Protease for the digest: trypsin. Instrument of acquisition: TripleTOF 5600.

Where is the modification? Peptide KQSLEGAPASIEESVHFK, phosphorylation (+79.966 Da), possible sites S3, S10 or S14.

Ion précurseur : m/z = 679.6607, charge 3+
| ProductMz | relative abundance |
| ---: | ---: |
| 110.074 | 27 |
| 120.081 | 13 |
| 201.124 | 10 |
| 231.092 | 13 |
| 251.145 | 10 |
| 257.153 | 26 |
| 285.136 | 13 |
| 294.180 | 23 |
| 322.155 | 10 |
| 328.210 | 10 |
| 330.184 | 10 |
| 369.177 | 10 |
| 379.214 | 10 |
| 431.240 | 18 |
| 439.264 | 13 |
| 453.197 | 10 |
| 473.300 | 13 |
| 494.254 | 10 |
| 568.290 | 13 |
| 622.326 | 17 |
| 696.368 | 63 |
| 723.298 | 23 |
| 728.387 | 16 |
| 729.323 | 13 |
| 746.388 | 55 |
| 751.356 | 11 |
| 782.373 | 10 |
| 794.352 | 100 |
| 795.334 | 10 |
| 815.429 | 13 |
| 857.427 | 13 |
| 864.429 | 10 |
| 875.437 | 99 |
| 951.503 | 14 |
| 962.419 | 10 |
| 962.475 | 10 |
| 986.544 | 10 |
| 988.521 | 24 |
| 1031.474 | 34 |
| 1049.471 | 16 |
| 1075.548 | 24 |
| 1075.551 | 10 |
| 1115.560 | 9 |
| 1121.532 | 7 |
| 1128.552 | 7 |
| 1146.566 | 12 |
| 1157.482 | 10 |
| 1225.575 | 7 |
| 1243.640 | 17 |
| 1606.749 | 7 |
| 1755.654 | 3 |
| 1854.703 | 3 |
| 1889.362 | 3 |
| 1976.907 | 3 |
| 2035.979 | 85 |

Localized to S3: KQS(ph)LEGAPASIEESVHFK. For b6 at 723.298, b7 at 794.352 and y9 at 1075.548, S3 gives a match and placement on S10 gives none. y6 at 746.388, b7 at 794.352 and y7 at 875.437: consistent with S3, not with S14.

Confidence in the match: 0.99
Peak identities: b7 794.352; y7 875.437; b7-98 696.368; y6 746.388; b10-18 1031.474; imm H 110.074; y9 1075.548; y8 988.521; b6 723.298; y2 294.180; y3 431.240; y11^2+ 622.326; y11 1243.640; y6-18 728.387; b10 1049.471; b10-98 951.503; b2-18^2+ 120.081; internal HF 285.136; b4-98 439.264; y7-18 857.427; y10 1146.566; b9 962.419; internal SI 201.124; y10-18 1128.552; b15 1606.749